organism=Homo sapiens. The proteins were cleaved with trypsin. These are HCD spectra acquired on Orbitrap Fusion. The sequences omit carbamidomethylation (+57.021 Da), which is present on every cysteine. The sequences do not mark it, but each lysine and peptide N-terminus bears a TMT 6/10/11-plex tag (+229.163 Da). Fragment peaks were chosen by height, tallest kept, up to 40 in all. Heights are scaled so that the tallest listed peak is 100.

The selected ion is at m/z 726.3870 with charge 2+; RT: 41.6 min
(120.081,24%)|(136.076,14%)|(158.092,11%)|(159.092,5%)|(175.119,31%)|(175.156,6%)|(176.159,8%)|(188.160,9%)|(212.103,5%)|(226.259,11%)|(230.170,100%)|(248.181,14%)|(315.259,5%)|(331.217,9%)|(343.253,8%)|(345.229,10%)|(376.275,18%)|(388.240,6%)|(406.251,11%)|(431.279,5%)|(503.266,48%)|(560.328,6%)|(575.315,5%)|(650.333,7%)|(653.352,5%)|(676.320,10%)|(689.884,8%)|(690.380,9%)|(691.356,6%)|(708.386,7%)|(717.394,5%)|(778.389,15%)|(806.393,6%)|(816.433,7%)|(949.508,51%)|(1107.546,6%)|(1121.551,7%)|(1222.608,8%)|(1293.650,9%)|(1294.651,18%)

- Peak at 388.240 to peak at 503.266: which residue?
  The two peaks differ by 115.026; this matches asparagine (N) with deamidation, residue mass 115.027.

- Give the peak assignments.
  {"y1": 175.119, "y3": 345.229, "y5": 575.315, "y8": 949.508, "y10": 1121.551, "b1": 331.217, "b2": 388.240, "b3": 503.266, "b4": 650.333, "b5": 778.389, "b8": 1107.546, "y1-NH3": 158.092, "imm(F)": 120.081, "cleaved tag": 230.170}

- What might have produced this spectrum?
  {"TGN(deam)FQVTELGR": "99%"}

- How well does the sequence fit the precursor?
  The calculated value is m/z 726.3882, and the resulting error is -1.7 ppm.